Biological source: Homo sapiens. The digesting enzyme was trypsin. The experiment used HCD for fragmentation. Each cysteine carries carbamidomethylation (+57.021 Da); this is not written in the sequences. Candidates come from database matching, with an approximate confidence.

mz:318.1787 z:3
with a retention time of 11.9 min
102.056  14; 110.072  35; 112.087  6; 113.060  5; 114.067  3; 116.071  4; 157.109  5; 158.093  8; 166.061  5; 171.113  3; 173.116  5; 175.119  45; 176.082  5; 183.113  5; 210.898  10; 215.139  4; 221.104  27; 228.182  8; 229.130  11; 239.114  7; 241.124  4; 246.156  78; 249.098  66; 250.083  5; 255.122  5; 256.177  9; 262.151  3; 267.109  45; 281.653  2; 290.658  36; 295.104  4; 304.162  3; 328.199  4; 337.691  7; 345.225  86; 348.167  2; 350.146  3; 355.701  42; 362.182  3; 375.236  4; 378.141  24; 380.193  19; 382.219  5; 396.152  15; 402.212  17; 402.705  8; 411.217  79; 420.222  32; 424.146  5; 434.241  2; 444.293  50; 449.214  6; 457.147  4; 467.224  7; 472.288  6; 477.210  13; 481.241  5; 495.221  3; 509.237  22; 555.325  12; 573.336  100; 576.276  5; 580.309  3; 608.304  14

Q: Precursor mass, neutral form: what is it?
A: Using (m/z − 1.00728) × 3, the mass is 951.514 Da.

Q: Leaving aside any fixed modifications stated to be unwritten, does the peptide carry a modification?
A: No.

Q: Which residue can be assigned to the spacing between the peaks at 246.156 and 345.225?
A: Measured gap 99.069 versus residue mass 99.068: a match to valine (V).

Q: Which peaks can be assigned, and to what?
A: 175.119 y1 +R, 246.156 y2 +A, 345.225 y3 +V, 173.116 y3^2+, 444.293 y4 +V, 573.336 y5 +E, 355.701 y6^2+ +H, 420.222 y7^2+ +E, 380.193 b3 +LEH, 509.237 b4 +E, 255.122 b4^2+, 608.304 b5 +V, 157.109 y1-H2O, 158.093 y1-NH3, 229.130 y2-NH3, 328.199 y3-NH3, 555.325 y5-H2O, 411.217 y7-H2O^2+, 362.182 b3-H2O, 215.139 a2, 481.241 a4, 580.309 a5, 171.113 int VA, 239.114 int EH-CO, 249.098 int EH-H2O, 267.109 int EH, 378.141 int EHE-H2O, 396.152 int EHE, 495.221 int EHEV, 102.056 immonium E, 110.072 immonium H, 112.087 immonium R-NH3

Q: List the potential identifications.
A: LEHEVVAR 0.99

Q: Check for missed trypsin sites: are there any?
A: No site was missed.

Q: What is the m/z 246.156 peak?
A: m/z 246.156 represents y2, namely the last 2 residues (AR), charge 1+.